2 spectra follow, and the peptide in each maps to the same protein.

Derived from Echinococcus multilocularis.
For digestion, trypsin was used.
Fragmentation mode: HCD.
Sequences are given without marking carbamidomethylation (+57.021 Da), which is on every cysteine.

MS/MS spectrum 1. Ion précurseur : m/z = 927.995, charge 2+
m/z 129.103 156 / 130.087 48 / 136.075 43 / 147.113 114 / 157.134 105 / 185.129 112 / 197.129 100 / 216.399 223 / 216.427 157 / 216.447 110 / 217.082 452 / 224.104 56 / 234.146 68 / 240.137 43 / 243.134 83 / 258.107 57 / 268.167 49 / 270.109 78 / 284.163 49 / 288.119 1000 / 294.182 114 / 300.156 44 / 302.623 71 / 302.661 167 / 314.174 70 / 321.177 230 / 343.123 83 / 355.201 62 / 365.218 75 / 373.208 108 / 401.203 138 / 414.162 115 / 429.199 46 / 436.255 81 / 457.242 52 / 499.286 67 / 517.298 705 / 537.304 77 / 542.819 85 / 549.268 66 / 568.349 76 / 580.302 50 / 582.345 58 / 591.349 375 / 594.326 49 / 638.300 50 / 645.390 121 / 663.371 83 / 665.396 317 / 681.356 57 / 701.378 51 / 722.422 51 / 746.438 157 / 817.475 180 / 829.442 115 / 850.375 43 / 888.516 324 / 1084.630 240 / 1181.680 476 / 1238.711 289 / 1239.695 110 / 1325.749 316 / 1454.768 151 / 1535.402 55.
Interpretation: TDALESGPPVAATKPVSSK, probability 99%
Identified fragments: 129.103 y1-H2O, 130.087 y1-NH3, 147.113 y1, 157.134 int. AL-CO, 185.129 int. AL, 197.129 int. PV, 217.082 b2, 234.146 y2, 243.134 int. LE, 268.167 int. PVA, 270.109 b3-H2O, 284.163 int. PVS, 288.119 b3, 294.182 int. PPV, 300.156 int. DAL, 321.177 y3, 365.218 int. PPVA, 373.208 a4, 401.203 b4, 429.199 int. DALE, 436.255 y9-NH3^2, 499.286 y5-H2O, 517.298 y5, 537.304 int. PPVAAT, 542.819 y11^2, 568.349 int. PVAATK, 582.345 y12-H2O^2, 591.349 y12^2, 645.390 y6, 663.371 y14^2, 746.438 y7, 817.475 y8, 888.516 y9, 1084.630 y11, 1181.680 y12, 1238.711 y13, 1325.749 y14, 1454.768 y15

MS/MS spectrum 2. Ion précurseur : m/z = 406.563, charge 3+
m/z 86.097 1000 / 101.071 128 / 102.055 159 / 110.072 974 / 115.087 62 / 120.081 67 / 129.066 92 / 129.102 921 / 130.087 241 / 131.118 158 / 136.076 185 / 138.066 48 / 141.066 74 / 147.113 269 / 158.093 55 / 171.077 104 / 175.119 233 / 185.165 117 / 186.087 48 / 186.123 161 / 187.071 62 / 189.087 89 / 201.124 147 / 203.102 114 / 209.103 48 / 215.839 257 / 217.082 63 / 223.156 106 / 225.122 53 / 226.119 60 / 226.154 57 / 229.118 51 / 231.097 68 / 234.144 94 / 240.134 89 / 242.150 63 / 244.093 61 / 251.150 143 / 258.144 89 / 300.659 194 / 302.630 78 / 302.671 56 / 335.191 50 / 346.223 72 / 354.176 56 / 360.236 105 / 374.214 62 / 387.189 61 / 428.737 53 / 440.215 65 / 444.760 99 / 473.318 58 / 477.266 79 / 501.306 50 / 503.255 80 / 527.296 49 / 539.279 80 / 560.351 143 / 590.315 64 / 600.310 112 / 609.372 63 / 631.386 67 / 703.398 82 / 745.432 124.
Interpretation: TDIGKLGEEKK, probability 99%
Identified fragments: 86.097 Imm-L/I, 102.055 Imm-E, 129.102 y1-H2O, 130.087 y1-NH3, 147.113 y1, 189.087 a2, 217.082 b2, 258.144 b5^2, 387.189 b4, 444.760 y8^2, 501.306 y9^2, 590.315 y5, 703.398 y6

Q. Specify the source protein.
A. Large ribosomal subunit protein uL30 (EmuJ_001122900, A0A068YJL4).

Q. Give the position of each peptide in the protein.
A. TDALESGPPVAATKPVSSK (13-31), TDIGKLGEEKK (74-84).

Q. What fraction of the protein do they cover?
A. covered=30; length=331 residues; coverage=9%